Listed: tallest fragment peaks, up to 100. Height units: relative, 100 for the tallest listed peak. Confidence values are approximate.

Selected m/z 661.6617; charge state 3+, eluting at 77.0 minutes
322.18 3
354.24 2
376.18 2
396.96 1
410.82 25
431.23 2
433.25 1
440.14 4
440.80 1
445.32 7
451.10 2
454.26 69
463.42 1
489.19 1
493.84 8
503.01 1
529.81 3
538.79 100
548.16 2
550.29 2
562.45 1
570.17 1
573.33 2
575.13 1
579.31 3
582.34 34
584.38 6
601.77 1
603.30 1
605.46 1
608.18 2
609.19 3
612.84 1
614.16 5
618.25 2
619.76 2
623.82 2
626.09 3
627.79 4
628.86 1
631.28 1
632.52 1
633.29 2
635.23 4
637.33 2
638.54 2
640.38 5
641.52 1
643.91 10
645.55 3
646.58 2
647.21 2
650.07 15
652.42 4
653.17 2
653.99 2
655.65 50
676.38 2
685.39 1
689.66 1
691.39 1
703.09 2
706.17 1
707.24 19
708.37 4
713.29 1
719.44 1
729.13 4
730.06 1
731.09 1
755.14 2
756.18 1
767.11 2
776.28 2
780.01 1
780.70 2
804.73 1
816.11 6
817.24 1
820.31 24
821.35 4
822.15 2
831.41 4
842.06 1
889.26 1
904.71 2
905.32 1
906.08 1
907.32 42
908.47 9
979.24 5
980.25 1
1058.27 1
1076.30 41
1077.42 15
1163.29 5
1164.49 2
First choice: (tmt)-YSVAGLSPYSDYEFR (prob. 0.99)
Precursor mass error: +0.4 ppm; Share of listed intensity explained: 79%; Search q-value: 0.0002; Source protein: Receptor-type tyrosine-protein phosphatase delta (Ptprd, Q64487); Species: Mus musculus; Observed mass: 1981.963 Da; Residues whose order the peaks leave open: Y1-V3, F14-R15
Peak assignments:
m/z 451.10: y3
m/z 614.16: y4
m/z 729.13: y5
m/z 816.11: y6
m/z 979.24: y7
m/z 1076.30: y8
m/z 538.79: y8++
m/z 1163.29: y9
m/z 582.34: y9++
m/z 579.31: b3
m/z 650.07: b4
m/z 707.24: b5
m/z 820.31: b6
m/z 410.82: b6++
m/z 907.32: b7
m/z 454.26: b7++
m/z 584.38: b9++
m/z 627.79: b10++
m/z 831.41: b13++
m/z 493.84: b8-H2O++
m/z 655.65: p-H2O+++
m/z 708.37: b5 13C
m/z 730.06: y5 13C
m/z 817.24: y6 13C
m/z 821.35: b6 13C
m/z 908.47: b7 13C
m/z 980.25: y7 13C
m/z 1077.42: y8 13C
m/z 1164.49: y9 13C

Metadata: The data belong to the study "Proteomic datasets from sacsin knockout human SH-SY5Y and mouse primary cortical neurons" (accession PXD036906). Biological source: Mus musculus. The protein sample was treated with trypsin for digestion. Which fragmentation method? CID. Low-resolution MS/MS; allow 0.5 m/z on fragment masses.